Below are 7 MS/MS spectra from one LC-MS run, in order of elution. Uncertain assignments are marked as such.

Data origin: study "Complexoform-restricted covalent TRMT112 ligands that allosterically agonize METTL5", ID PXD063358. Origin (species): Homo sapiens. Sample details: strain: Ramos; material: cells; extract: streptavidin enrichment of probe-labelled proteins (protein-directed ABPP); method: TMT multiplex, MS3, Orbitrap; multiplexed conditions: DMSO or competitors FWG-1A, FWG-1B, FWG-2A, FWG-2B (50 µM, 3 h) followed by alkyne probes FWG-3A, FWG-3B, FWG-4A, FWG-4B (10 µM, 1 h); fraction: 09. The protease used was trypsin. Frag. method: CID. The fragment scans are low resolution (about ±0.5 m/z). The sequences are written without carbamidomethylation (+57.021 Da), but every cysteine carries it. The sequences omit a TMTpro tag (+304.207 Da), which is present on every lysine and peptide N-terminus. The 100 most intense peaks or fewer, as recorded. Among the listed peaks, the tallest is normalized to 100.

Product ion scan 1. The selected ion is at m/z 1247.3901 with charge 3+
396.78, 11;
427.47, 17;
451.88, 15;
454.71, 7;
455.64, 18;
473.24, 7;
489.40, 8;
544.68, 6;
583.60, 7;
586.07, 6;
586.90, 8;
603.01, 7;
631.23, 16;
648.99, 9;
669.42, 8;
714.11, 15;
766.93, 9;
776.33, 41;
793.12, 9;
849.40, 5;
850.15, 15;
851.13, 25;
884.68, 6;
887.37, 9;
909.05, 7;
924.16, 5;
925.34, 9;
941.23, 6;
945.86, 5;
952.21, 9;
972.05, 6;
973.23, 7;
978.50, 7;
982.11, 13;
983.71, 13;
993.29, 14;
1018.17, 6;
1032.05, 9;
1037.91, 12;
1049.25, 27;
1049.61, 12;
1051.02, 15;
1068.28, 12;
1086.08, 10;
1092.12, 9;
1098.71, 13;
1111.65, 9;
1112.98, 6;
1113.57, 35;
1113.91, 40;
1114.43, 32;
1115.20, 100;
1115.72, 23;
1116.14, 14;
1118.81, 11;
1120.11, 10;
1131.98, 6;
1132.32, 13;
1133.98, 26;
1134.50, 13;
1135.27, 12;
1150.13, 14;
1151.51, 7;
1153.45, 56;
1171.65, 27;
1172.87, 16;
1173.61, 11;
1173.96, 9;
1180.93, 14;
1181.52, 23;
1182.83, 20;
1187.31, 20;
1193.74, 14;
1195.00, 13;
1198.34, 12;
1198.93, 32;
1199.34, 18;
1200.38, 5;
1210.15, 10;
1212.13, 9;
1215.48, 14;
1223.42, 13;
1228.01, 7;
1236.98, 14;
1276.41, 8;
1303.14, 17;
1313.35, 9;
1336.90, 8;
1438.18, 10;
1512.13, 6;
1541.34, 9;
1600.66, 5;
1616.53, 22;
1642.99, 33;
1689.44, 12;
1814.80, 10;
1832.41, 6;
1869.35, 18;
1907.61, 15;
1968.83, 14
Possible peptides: unknown

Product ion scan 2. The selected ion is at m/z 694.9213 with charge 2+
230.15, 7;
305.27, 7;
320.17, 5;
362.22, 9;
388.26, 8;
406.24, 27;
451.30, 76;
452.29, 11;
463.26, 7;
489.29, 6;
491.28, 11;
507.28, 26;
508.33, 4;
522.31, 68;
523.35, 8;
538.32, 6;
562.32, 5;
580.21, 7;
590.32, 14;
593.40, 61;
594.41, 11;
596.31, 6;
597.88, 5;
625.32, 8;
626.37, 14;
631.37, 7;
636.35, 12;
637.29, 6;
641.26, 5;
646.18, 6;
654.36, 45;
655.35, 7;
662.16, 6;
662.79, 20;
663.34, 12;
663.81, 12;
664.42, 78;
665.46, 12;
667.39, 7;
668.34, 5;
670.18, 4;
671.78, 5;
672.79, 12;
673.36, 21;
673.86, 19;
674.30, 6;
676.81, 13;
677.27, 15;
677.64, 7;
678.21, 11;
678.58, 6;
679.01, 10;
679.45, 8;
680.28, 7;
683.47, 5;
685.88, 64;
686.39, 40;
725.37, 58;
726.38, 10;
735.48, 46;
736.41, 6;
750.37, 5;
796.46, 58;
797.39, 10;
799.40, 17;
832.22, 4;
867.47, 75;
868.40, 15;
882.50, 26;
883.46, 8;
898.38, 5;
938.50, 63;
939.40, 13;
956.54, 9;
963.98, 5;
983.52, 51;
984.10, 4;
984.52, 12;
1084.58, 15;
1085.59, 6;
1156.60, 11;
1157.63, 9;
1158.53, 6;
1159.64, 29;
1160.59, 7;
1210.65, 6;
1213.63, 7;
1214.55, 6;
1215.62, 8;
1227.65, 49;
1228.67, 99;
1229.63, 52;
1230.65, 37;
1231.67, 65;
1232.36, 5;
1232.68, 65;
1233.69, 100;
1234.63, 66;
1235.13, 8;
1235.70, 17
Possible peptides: none found

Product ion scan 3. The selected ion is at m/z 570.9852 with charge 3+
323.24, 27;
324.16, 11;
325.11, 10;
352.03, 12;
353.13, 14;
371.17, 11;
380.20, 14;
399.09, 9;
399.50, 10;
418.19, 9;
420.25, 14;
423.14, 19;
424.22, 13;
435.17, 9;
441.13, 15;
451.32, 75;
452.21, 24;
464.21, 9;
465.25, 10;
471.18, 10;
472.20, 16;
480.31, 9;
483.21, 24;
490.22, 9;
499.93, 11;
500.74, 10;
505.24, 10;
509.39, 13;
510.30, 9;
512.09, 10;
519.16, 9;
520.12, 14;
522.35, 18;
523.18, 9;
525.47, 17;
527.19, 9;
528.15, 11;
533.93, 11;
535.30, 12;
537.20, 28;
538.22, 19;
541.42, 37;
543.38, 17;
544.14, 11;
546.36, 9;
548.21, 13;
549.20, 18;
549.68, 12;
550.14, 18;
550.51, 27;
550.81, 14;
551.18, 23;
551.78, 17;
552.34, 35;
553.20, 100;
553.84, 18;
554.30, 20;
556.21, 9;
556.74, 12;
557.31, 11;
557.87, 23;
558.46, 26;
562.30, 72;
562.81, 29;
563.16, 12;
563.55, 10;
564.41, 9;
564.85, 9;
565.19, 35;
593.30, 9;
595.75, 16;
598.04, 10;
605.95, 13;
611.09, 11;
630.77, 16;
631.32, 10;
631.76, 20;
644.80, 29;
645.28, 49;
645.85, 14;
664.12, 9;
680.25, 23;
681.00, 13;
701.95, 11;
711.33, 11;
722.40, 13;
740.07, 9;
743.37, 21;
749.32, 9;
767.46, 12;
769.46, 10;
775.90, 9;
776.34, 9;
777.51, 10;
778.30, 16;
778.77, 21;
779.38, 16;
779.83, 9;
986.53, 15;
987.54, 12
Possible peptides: not identified

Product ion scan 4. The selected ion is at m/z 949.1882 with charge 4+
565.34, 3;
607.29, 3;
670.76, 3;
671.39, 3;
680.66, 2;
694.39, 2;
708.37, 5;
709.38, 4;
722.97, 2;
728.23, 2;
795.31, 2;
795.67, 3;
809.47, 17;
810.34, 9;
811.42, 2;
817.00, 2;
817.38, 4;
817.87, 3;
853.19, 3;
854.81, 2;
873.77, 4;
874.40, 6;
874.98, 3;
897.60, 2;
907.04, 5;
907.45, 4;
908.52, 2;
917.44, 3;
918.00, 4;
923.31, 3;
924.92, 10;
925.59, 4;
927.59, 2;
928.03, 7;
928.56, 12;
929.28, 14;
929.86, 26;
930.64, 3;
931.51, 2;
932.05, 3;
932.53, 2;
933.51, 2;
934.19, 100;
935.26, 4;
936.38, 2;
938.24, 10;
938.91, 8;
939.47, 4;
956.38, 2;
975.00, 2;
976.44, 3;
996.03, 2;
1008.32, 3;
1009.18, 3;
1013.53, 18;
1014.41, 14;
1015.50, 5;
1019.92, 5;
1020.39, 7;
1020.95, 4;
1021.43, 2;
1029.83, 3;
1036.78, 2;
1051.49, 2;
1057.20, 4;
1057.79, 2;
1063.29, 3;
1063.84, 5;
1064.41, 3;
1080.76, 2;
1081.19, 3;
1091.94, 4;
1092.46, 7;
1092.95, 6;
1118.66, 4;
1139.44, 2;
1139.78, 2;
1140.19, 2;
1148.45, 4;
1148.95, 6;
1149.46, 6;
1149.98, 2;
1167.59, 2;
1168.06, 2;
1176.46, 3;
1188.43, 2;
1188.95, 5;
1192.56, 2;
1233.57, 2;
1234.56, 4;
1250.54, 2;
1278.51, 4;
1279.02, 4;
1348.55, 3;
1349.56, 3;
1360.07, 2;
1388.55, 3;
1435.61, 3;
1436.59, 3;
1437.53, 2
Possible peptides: none found

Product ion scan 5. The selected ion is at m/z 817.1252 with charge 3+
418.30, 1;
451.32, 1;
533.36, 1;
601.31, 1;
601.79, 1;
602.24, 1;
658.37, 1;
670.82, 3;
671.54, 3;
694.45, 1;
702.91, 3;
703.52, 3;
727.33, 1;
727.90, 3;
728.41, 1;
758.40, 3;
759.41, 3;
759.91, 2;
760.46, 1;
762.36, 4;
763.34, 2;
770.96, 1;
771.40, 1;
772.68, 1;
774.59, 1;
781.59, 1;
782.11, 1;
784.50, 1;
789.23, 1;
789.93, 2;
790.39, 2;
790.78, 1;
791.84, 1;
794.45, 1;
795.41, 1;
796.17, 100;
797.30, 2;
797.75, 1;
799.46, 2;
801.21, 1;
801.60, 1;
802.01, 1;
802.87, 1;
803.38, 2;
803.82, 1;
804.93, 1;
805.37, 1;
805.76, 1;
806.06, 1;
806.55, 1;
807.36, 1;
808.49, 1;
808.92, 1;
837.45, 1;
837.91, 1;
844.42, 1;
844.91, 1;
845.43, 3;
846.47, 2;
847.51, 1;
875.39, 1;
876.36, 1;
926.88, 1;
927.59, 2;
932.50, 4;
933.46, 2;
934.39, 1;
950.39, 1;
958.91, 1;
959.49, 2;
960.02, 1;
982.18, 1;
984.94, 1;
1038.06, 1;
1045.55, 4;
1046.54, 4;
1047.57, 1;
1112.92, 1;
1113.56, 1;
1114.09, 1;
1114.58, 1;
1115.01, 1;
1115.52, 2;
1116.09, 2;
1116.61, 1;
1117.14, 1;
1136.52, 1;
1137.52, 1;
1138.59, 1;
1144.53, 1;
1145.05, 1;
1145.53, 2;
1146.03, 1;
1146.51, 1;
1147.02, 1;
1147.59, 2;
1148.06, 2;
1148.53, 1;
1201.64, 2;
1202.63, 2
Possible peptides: unassigned

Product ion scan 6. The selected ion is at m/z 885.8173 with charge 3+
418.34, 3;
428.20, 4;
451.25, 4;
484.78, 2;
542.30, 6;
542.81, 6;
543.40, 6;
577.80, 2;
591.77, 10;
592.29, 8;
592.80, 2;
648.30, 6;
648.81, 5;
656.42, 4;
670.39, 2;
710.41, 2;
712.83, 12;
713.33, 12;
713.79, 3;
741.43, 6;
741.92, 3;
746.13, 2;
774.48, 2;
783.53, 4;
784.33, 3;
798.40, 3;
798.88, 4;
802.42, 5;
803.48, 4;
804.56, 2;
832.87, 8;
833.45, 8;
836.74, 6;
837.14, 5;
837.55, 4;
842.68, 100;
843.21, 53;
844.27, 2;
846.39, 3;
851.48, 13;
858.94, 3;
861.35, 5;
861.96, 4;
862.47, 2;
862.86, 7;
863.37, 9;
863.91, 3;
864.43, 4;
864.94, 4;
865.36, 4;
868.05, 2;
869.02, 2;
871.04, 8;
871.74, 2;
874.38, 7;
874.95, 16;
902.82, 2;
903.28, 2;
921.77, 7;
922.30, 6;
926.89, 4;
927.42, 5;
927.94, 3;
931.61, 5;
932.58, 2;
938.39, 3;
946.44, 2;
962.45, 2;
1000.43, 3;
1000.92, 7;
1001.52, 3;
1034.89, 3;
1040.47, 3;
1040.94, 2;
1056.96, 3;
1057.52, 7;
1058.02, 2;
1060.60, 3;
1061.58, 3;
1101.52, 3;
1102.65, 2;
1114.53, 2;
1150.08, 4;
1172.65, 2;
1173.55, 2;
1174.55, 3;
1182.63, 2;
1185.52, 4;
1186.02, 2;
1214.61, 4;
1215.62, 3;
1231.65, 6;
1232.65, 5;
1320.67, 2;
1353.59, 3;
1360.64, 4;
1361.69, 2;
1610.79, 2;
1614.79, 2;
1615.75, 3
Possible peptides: not identified

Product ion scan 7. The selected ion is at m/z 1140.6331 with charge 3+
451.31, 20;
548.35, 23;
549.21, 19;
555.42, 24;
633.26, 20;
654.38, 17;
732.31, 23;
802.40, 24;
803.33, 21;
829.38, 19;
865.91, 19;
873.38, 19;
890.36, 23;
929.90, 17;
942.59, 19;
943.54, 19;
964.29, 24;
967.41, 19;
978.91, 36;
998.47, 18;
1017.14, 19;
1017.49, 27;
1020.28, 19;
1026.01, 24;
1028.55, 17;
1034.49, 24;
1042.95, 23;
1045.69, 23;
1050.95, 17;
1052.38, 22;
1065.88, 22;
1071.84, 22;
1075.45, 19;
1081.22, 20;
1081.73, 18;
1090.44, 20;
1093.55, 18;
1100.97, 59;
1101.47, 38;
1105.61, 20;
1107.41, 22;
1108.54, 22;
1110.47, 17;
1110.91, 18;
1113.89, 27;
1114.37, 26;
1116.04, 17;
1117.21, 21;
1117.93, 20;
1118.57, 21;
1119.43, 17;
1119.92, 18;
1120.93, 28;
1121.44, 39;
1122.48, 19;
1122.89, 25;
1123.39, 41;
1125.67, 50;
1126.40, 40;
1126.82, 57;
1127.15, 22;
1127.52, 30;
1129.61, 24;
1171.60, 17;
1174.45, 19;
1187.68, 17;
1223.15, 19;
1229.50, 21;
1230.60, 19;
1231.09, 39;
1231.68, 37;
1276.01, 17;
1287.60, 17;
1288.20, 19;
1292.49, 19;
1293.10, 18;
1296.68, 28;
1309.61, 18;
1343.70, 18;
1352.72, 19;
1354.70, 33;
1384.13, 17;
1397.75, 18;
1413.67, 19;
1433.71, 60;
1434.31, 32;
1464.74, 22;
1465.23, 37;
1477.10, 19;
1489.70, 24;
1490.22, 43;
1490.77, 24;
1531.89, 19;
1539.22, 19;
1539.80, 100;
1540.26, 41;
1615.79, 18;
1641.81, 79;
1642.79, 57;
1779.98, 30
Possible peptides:
* VAAGAQASGPEGIEVPCLLGISAEALVLVAPR [fairly high]
Error: -1.3 ppm
Matched intensity: 26%
Fragment assignments: 555.42 = y5, 654.38 = y6, 802.40 = b6, 873.38 = b7, 890.36 = y17²⁺, 943.54 = b8-NH3, 967.41 = y9, 1017.49 = b9, 1114.37 = b10, 1125.67 = y11, 1231.09 = y24²⁺, 1309.61 = y26²⁺, 1413.67 = b13, 1433.71 = b27²⁺, 1490.22 = b28²⁺, 1539.80 = b29²⁺, 1641.81 = b15, 1642.79 = b15 M+1